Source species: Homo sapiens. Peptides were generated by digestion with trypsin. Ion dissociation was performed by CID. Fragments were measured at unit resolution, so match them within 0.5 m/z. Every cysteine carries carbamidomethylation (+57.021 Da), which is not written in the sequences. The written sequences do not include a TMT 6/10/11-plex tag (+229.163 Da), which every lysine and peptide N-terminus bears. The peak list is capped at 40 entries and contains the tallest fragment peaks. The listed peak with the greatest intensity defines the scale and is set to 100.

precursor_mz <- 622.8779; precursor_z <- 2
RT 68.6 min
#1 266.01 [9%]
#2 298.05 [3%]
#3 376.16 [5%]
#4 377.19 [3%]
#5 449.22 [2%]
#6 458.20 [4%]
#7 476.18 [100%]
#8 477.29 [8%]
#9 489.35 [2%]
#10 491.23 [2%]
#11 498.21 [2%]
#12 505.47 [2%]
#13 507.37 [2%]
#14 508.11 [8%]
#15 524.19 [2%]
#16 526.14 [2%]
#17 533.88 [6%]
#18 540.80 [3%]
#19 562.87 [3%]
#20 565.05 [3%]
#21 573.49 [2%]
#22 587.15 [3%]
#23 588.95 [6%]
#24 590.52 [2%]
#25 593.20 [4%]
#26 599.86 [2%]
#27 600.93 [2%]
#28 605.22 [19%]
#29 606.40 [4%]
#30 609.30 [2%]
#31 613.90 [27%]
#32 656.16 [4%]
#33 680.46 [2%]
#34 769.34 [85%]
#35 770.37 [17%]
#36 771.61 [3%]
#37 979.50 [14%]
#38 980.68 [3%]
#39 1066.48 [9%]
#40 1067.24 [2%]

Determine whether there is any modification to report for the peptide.
Modifications to report: none.

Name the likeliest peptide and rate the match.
{"LLSLLPLSC": "95%"}

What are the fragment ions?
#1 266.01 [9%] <y2>
#2 298.05 [3%] <?>
#3 376.16 [5%] <?>
#4 377.19 [3%] <?>
#5 449.22 [2%] <?>
#6 458.20 [4%] <?>
#7 476.18 [100%] <y4>
#8 477.29 [8%] <y4 M+1>
#9 489.35 [2%] <?>
#10 491.23 [2%] <?>
#11 498.21 [2%] <?>
#12 505.47 [2%] <?>
#13 507.37 [2%] <?>
#14 508.11 [8%] <?>
#15 524.19 [2%] <?>
#16 526.14 [2%] <?>
#17 533.88 [6%] <?>
#18 540.80 [3%] <?>
#19 562.87 [3%] <?>
#20 565.05 [3%] <?>
#21 573.49 [2%] <?>
#22 587.15 [3%] <?>
#23 588.95 [6%] <?>
#24 590.52 [2%] <?>
#25 593.20 [4%] <?>
#26 599.86 [2%] <?>
#27 600.93 [2%] <?>
#28 605.22 [19%] <?>
#29 606.40 [4%] <?>
#30 609.30 [2%] <?>
#31 613.90 [27%] <precursor-H2O++>
#32 656.16 [4%] <b4>
#33 680.46 [2%] <?>
#34 769.34 [85%] <b5>
#35 770.37 [17%] <b5 M+1>
#36 771.61 [3%] <?>
#37 979.50 [14%] <b7>
#38 980.68 [3%] <b7 M+1>
#39 1066.48 [9%] <b8>
#40 1067.24 [2%] <?>

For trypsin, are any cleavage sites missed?
None were missed.

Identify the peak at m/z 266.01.
The m/z 266.01 peak is y2, meaning the last 2 residues (SC), charge 1+.

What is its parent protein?
Sodium-dependent multivitamin transporter (SLC5A6, Q9Y289), residues 569 to 577.

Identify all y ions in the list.
y2 and y4.